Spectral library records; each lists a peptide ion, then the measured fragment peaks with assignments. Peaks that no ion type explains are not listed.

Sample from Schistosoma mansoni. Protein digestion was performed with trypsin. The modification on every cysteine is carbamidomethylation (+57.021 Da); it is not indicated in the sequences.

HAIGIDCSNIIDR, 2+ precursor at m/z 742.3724
mz:110.071 ab:1000 Imm-H / mz:158.092 ab:101 y1-NH3 /
mz:175.119 ab:670 y1 / mz:181.109 ab:350 a2 /
mz:209.104 ab:762 b2 / mz:304.177 ab:276 b3-H2O /
mz:322.187 ab:87 b3 / mz:877.417 ab:249 y7 /
mz:1162.552 ab:396 y10 / mz:1275.635 ab:379 y11 /
mz:1346.673 ab:159 y12
Confidence: 99%

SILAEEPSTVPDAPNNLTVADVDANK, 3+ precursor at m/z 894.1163
mz:201.123 ab:354 b2 / mz:284.124 ab:322 int PDA /
mz:314.207 ab:362 b3 / mz:326.146 ab:186 int PNN /
mz:330.129 ab:281 int AEE / mz:332.193 ab:236 y3 /
mz:383.192 ab:186 int VPDA / mz:443.213 ab:142 int LAEE /
mz:447.220 ab:261 y4 / mz:546.289 ab:254 y5 /
mz:661.314 ab:256 y6 / mz:732.352 ab:736 y7 /
mz:831.420 ab:501 y8 / mz:932.468 ab:1000 y9 /
mz:1045.550 ab:185 y10 / mz:1159.598 ab:162 y11 /
mz:1353.656 ab:153 y13-NH3 / mz:1370.686 ab:472 y13 /
mz:1653.811 ab:322 y16
Confidence: 99%

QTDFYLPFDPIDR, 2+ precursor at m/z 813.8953
mz:120.080 ab:602 Imm-F / mz:136.076 ab:166 Imm-Y /
mz:175.119 ab:288 y1 / mz:212.103 ab:26 b2-H2O /
mz:213.086 ab:34 b2-NH3 / mz:230.113 ab:27 b2 /
mz:263.102 ab:26 int DF / mz:327.130 ab:54 b3-H2O /
mz:328.114 ab:31 b3-NH3 / mz:474.197 ab:32 b4-H2O /
mz:475.182 ab:53 b4-NH3 / mz:483.257 ab:66 y4-NH3 /
mz:500.283 ab:1000 y4 / mz:637.261 ab:56 b5-H2O /
mz:859.430 ab:781 y7 / mz:972.516 ab:203 y8 /
mz:1135.579 ab:51 y9
Confidence: 99%